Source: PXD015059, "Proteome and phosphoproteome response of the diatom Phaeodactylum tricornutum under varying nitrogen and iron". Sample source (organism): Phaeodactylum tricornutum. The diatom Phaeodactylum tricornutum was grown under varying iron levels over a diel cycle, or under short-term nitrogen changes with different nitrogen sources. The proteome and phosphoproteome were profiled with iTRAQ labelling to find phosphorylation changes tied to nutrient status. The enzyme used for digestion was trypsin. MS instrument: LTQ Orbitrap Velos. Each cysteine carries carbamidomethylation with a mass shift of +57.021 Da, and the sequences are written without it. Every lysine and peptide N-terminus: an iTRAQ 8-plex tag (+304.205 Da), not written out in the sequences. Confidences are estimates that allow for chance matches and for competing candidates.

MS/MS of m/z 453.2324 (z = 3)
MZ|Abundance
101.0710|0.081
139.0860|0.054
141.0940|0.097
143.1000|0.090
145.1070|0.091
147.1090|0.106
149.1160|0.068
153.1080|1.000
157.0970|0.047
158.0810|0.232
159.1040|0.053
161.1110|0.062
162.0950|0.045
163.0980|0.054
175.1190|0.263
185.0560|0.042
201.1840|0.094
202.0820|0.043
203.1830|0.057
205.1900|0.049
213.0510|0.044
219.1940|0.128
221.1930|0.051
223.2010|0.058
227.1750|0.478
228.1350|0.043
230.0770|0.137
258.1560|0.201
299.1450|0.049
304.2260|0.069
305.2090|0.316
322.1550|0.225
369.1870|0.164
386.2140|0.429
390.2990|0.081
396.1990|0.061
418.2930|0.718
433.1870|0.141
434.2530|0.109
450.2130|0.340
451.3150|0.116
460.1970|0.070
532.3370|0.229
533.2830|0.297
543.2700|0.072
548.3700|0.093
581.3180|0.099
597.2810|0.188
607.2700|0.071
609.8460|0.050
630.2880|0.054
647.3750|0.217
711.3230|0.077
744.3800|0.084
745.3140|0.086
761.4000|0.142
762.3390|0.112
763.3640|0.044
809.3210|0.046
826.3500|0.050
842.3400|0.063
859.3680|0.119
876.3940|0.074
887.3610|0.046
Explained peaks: [(175.1190, "y1"), (322.1550, "y2"), (450.2130, "y3"), (597.2810, "y4"), (299.1450, "y4^2"), (711.3230, "y5"), (826.3500, "y6"), (418.2930, "b1"), (532.3370, "b2"), (647.3750, "b3"), (761.4000, "b4"), (258.1560, "y2-CH4SO"), (386.2140, "y3-CH4SO"), (433.1870, "y3-NH3"), (533.2830, "y4-CH4SO"), (809.3210, "y6-NH3"), (876.3940, "y7-CH4SO"), (744.3800, "b4-NH3"), (390.2990, "a1"), (101.0710, "Q immonium")]
Peptide call: LNDNFQM(ox)R
Confidence: 99%
Modified residues: oxidation on M7
Formula: C50[13C]7H92N17[15N]O18S
Monoisotopic mass: 1356.6763 Da
Mass error: -0.7 ppm
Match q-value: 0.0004
Protein match: Carbamoyl phosphate synthase arginine-specific large chain (PHATRDRAFT_24195, B7GEG8)
Precursor neutral mass: 1356.675 Da